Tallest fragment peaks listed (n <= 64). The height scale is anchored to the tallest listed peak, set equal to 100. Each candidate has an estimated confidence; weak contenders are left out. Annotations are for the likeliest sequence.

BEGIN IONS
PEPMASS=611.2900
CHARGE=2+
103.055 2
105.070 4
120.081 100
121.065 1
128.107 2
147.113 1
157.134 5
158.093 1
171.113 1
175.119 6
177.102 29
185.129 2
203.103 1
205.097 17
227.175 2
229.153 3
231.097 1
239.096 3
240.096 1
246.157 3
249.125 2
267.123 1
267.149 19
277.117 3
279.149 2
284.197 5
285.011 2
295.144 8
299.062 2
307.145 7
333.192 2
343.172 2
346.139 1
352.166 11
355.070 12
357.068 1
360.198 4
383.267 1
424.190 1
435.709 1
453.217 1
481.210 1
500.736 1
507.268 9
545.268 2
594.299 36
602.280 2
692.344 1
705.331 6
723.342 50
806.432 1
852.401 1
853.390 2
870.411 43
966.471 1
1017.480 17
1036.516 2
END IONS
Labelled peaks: 175.12 [y1], 246.16 [y2], 360.20 [y3], 507.27 [y4], 594.30 [y5], 723.34 [y6], 870.41 [y7], 435.71 [y7^2+], 1017.48 [y8], 205.10 [b2], 352.17 [b3], 158.09 [y1-NH3], 343.17 [y3-NH3], 705.33 [y6-H2O], 852.40 [y7-H2O], 853.39 [y7-NH3], 177.10 [a2], 602.28 [precursor-H2O^2+], 249.13 [int(FE-CO)], 267.15 [int(FF-CO)], 277.12 [int(FE)], 295.14 [int(FF)], 424.19 [int(FFE)], 120.08 [immonium F]
Suggested sequence: GFFFESFNAR
Confidence in the match: near certain
Alternatives: none
Calculated monoisotopic mass: 1220.5615 Da
Mass error: +3.3 ppm
Share of listed intensity explained: 83%
Backbone bonds with an ion: 8 of 9
Measured neutral mass: 1220.565 Da
Order taken from the database: G1-F2

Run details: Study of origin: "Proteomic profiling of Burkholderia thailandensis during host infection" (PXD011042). Species in the dataset: Homo sapiens and Burkholderia thailandensis. Recorded for this sample: extract: total lysate (input); fraction: gel band 9. Digestion: trypsin. The instrument used was Q Exactive.